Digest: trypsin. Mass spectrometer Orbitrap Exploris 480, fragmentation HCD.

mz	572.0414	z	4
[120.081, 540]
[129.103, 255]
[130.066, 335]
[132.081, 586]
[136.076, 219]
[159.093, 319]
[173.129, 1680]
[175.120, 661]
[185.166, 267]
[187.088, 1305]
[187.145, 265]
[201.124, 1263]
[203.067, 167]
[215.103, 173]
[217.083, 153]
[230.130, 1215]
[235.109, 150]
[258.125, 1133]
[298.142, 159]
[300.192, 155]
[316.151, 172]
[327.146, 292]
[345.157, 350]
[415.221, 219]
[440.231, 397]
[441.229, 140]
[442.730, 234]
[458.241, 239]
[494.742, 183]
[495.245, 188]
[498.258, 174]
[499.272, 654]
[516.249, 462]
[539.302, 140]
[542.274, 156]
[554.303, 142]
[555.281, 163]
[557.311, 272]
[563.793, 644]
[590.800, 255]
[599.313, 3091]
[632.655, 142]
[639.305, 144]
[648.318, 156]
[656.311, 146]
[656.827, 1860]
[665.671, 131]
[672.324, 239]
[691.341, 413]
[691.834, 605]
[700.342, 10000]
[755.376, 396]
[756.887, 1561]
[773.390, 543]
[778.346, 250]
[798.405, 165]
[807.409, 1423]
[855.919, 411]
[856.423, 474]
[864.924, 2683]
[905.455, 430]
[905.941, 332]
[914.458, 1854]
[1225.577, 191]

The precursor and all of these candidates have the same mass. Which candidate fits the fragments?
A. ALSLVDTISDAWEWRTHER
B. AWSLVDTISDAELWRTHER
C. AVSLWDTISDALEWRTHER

B
For the b and y ions, the match counts are 4 for A, 17 for B and 14 for C.

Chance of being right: 99%
Peak labels: {"159.093": "immonium W", "173.129": "internal SL-CO", "175.120": "y1", "201.124": "internal SL", "203.067": "internal SD", "215.103": "internal VD", "217.083": "internal DT", "230.130": "a2", "258.125": "b2", "298.142": "internal VDT-H2O", "300.192": "internal SLV", "316.151": "internal VDT", "327.146": "b3-H2O", "345.157": "b3", "415.221": "internal SLVD", "440.231": "b4-H2O", "442.730": "y6++", "458.241": "b4", "499.272": "y7++", "539.302": "b5-H2O", "542.274": "y4", "555.281": "y8-NH3++", "557.311": "b5", "563.793": "y8++", "590.800": "y9-NH3++", "599.313": "y9++", "648.318": "y10-NH3++", "656.827": "y10++", "691.341": "y11-H2O++", "691.834": "y11-NH3++", "700.342": "y11++", "755.376": "b7-H2O", "756.887": "y12++", "773.390": "b7", "798.405": "y13-H2O++", "807.409": "y13++", "855.919": "y14-H2O++", "856.423": "y14-H2O++ iso1", "864.924": "y14++", "905.455": "y15-H2O++", "905.941": "y15-NH3++", "914.458": "y15++"}